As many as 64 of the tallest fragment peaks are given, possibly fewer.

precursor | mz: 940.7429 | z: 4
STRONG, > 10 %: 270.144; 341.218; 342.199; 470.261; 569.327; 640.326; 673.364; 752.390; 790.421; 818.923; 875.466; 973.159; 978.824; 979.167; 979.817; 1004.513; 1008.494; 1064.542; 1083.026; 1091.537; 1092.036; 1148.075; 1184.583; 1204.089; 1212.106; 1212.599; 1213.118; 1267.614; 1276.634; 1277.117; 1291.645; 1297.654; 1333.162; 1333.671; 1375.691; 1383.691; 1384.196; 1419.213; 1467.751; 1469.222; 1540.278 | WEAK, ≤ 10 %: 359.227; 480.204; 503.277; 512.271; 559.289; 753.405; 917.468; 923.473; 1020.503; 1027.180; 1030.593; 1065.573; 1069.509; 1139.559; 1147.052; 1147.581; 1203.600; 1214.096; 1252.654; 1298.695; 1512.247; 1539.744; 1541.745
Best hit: DLLQVIGSPATLEQIC[Propionamide]EEIGPHPTAAIESTPFRR [0.90]
Elemental formula: C165H267N45O53S; Mass error: +3.3 ppm; Bonds covered: 18 of 33; Source protein: Glycine cleavage system P protein (MEDL_18607, A0A8S3R8L1); Residues: 465-498; Protein's organism: Mytilus edulis; Observed mass: 3758.942 Da
Matched peaks: 1092.036: y19^2 M+1, 979.167: y26^3 M+1, 1148.075: y20^2, 1091.537: y19^2, 1212.599: y21^2 M+1, 673.364: y12^2, 1333.671: b25-H2O^2, 470.261: b4, 1276.634: y22^2, 818.923: y15^2, 342.199: b3, 569.327: b5, 875.466: y16^2, 790.421: y14^2, 1004.513: y18^2, 1064.542: y29^3, 1212.106: y21^2, 1467.751: y26^2, 640.326: PATLEQ internal, 341.218: LQV internal, 270.144: PAT internal, 1333.162: y23^2, 978.824: y26^3, 1267.614: y22-H2O^2, 1083.026: y19-NH3^2, 1419.213: y25^2, 1383.691: y24^2, 1539.744: y28^2, 1203.600: y21-NH3^2, 1139.559: y20-NH3^2, 512.271: PATLE internal, 503.277: y8^2

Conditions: The sample under study is from Mytilus edulis. The enzyme used for digestion was trypsin. Note that the instrument was Q Exactive.